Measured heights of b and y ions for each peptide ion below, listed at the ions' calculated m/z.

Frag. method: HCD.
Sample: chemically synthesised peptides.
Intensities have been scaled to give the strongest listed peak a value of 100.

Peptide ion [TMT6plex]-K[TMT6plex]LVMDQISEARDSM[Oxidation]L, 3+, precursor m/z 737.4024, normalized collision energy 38
(132.102;3) (y(1)+)
(294.218;18) (b(1)++)
(350.760;37) (b(2)++)
(400.294;37) (b(3)++)
(465.814;12) (b(4)++)
(523.328;100) (b(5)++)
(587.357;43) (b(6)++)
(643.899;16) (b(7)++)
(687.415;10) (b(8)++)
(700.512;5) (b(2)+)
(708.334;3) (y(6)+)
(751.936;9) (b(9)++)
(787.455;4) (b(10)++)
(799.581;3) (b(3)+)
(924.409;6) (y(8)+)
(930.621;2) (b(4)+)
(966.535;1) (b(13)++)
(1037.493;2) (y(9)+)
(1045.648;5) (b(5)+)
(1165.552;2) (y(10)+)
(1173.707;3) (b(6)+)

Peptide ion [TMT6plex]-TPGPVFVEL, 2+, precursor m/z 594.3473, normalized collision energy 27
(132.102;8) (y(1)+)
(261.145;18) (y(2)+)
(331.218;12) (b(1)+)
(360.213;7) (y(3)+)
(485.292;8) (b(3)+)
(507.281;3) (y(4)+)
(681.413;95) (b(5)+)
(828.482;100) (b(6)+)
(857.477;2) (y(8)+)
(927.550;53) (b(7)+)
(1056.593;8) (b(8)+)

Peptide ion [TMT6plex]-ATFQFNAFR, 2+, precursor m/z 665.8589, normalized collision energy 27
(175.119;100) (y(1)+)
(301.207;70) (b(1)+)
(322.187;11) (y(2)+)
(393.224;9) (y(3)+)
(402.255;35) (b(2)+)
(507.267;8) (y(4)+)
(549.323;22) (b(3)+)
(654.336;25) (y(5)+)
(677.382;73) (b(4)+)
(782.394;20) (y(6)+)
(824.450;23) (b(5)+)
(929.463;22) (y(7)+)
(938.493;24) (b(6)+)
(1009.530;48) (b(7)+)
(1030.510;44) (y(8)+)
(1156.599;32) (b(8)+)

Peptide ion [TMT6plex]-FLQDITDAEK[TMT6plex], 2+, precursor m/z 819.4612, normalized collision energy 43
(376.276;51) (y(1)+)
(377.239;100) (b(1)+)
(490.323;29) (b(2)+)
(505.318;13) (y(2)+)
(576.355;35) (y(3)+)
(618.381;13) (b(3)+)
(691.382;8) (y(4)+)
(733.408;53) (b(4)+)
(792.430;9) (y(5)+)
(846.492;5) (b(5)+)
(905.514;6) (y(6)+)
(947.540;2) (b(6)+)
(1020.541;3) (y(7)+)
(1062.567;8) (b(7)+)
(1133.604;2) (b(8)+)
(1148.600;1) (y(8)+)
(1261.684;1) (y(9)+)
(1262.647;1) (b(9)+)

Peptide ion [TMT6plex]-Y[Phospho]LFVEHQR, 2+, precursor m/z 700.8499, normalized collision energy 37
(175.119;87) (y(1)+)
(303.178;30) (y(2)+)
(440.236;100) (y(3)+)
(473.200;58) (b(1)+)
(549.765;23) (b(6)++)
(569.279;42) (y(4)+)
(586.284;35) (b(2)+)
(613.794;27) (b(7)++)
(668.347;22) (y(5)+)
(733.352;65) (b(3)+)
(815.416;24) (y(6)+)
(832.421;56) (b(4)+)
(928.500;29) (y(7)+)
(961.463;76) (b(5)+)
(1098.522;12) (b(6)+)
(1226.581;15) (b(7)+)

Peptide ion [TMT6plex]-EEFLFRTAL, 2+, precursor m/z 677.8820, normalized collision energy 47
(132.102;17) (y(1)+)
(203.139;12) (y(2)+)
(304.182;7) (y(5)++)
(359.213;48) (b(1)+)
(488.255;100) (b(2)+)
(526.292;4) (b(6)++)
(612.335;1) (b(8)++)
(635.324;92) (b(3)+)
(748.408;41) (b(4)+)
(867.509;9) (y(7)+)
(895.476;8) (b(5)+)
(996.551;5) (y(8)+)

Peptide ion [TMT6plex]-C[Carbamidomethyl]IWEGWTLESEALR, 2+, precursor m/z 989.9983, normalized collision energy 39
(175.119;42) (y(1)+)
(288.203;5) (y(2)+)
(359.240;25) (y(3)+)
(390.201;100) (b(1)+)
(488.283;4) (y(4)+)
(503.285;39) (b(2)+)
(575.315;27) (y(5)+)
(689.364;19) (b(3)+)
(704.357;4) (y(6)+)
(817.441;5) (y(7)+)
(818.407;23) (b(4)+)
(875.428;15) (b(5)+)
(918.489;7) (y(8)+)
(1061.508;7) (b(6)+)
(1104.568;3) (y(9)+)
(1161.590;20) (y(10)+)
(1162.555;14) (b(7)+)
(1275.639;2) (b(8)+)
(1290.632;7) (y(11)+)
(1404.682;2) (b(9)+)
(1476.712;9) (y(12)+)
(1589.796;3) (y(13)+)

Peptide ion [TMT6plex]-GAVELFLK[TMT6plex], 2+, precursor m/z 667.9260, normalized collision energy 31
(287.192;28) (b(1)+)
(358.229;57) (b(2)+)
(376.276;100) (y(1)+)
(457.297;69) (b(3)+)
(489.360;61) (y(2)+)
(586.340;99) (b(4)+)
(636.428;92) (y(3)+)
(699.424;89) (b(5)+)
(749.512;89) (y(4)+)
(846.492;79) (b(6)+)
(878.555;80) (y(5)+)
(959.576;62) (b(7)+)
(977.623;56) (y(6)+)
(1048.660;18) (y(7)+)

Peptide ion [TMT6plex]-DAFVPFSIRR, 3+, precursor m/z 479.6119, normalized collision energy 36
(175.119;49) (y(1)+)
(222.656;3) (y(3)++)
(266.172;5) (y(4)++)
(331.220;2) (y(2)+)
(339.706;2) (y(5)++)
(345.197;13) (b(1)+)
(388.232;71) (y(6)++)
(416.234;63) (b(2)+)
(437.767;5) (y(7)++)
(444.304;3) (y(3)+)
(511.301;2) (y(8)++)
(531.336;11) (y(4)+)
(546.819;15) (y(9)++)
(563.303;100) (b(3)+)
(631.858;5) (b(9)++)
(662.371;40) (b(4)+)
(678.405;8) (y(5)+)
(775.457;22) (y(6)+)
(874.526;1) (y(7)+)

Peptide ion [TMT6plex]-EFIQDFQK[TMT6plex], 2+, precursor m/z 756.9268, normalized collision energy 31
(359.213;53) (b(1)+)
(376.276;34) (y(1)+)
(504.334;20) (y(2)+)
(506.281;46) (b(2)+)
(619.365;44) (b(3)+)
(651.403;100) (y(3)+)
(747.424;30) (b(4)+)
(766.430;32) (y(4)+)
(862.451;94) (b(5)+)
(894.488;43) (y(5)+)
(1007.572;23) (y(6)+)
(1009.519;13) (b(6)+)
(1137.578;17) (b(7)+)
(1154.641;31) (y(7)+)

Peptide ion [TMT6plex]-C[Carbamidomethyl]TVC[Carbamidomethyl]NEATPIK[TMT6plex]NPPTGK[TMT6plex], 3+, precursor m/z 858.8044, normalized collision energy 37
(316.202;4) (y(4)++)
(364.729;8) (y(5)++)
(376.276;8) (y(1)+)
(390.201;18) (b(1)+)
(433.297;13) (y(2)+)
(491.249;17) (b(2)+)
(534.345;8) (y(3)+)
(590.317;19) (b(3)+)
(600.379;12) (y(7)++)
(631.398;32) (y(4)+)
(705.448;24) (y(9)++)
(728.450;100) (y(5)+)
(750.348;11) (b(4)+)
(755.971;4) (y(10)++)
(791.490;3) (y(11)++)
(842.493;18) (y(6)+)
(856.011;1) (y(12)++)
(864.391;10) (b(5)+)
(866.960;16) (b(11)++)
(913.033;2) (y(13)++)
(923.981;23) (b(12)++)
(972.508;2) (b(13)++)
(993.433;17) (b(6)+)
(1064.470;16) (b(7)+)
(1093.106;1) (y(16)++)
(1165.518;20) (b(8)+)
(1199.751;4) (y(7)+)
(1375.655;5) (b(10)+)
(1409.888;5) (y(9)+)
(1846.956;1) (b(12)+)

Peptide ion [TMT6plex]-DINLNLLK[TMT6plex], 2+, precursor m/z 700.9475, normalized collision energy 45
(345.197;100) (b(1)+)
(376.276;50) (y(1)+)
(458.281;23) (b(2)+)
(489.360;24) (y(2)+)
(572.324;52) (b(3)+)
(602.444;11) (y(3)+)
(685.408;20) (b(4)+)
(716.487;10) (y(4)+)
(799.451;35) (b(5)+)
(829.571;4) (y(5)+)
(912.535;10) (b(6)+)
(943.614;3) (y(6)+)
(1025.619;3) (b(7)+)
(1056.698;2) (y(7)+)

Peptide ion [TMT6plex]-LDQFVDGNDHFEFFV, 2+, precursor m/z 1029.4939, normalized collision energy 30
(265.155;2) (y(2)+)
(343.254;5) (b(1)+)
(412.223;2) (y(3)+)
(458.281;16) (b(2)+)
(586.340;4) (b(3)+)
(685.831;60) (b(10)++)
(733.408;7) (b(4)+)
(759.365;34) (b(11)++)
(823.886;100) (b(12)++)
(825.393;4) (y(6)+)
(832.477;11) (b(5)+)
(897.420;51) (b(13)++)
(947.504;22) (b(6)+)
(970.954;16) (b(14)++)
(1004.525;2) (b(7)+)
(1111.484;3) (y(9)+)
(1118.568;6) (b(8)+)
(1226.511;2) (y(10)+)
(1233.595;26) (b(9)+)
(1370.654;5) (b(10)+)

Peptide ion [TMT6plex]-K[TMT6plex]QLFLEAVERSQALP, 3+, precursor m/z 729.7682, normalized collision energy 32
(116.071;90) (y(1)+)
(229.155;17) (y(2)+)
(294.218;7) (b(1)++)
(358.247;24) (b(2)++)
(414.789;38) (b(3)++)
(488.323;59) (b(4)++)
(544.865;59) (b(5)++)
(587.428;3) (b(1)+)
(609.387;62) (b(6)++)
(644.905;38) (b(7)++)
(671.383;7) (y(6)+)
(694.439;21) (b(8)++)
(758.961;17) (b(9)++)
(800.426;10) (y(7)+)
(837.011;10) (b(10)++)
(880.527;7) (b(11)++)
(899.495;14) (y(8)+)
(944.556;24) (b(12)++)
(970.532;21) (y(9)+)
(980.075;100) (b(13)++)
(1036.617;97) (b(14)++)
(1099.574;21) (y(10)+)
(1212.658;21) (y(11)+)
(1359.727;7) (y(12)+)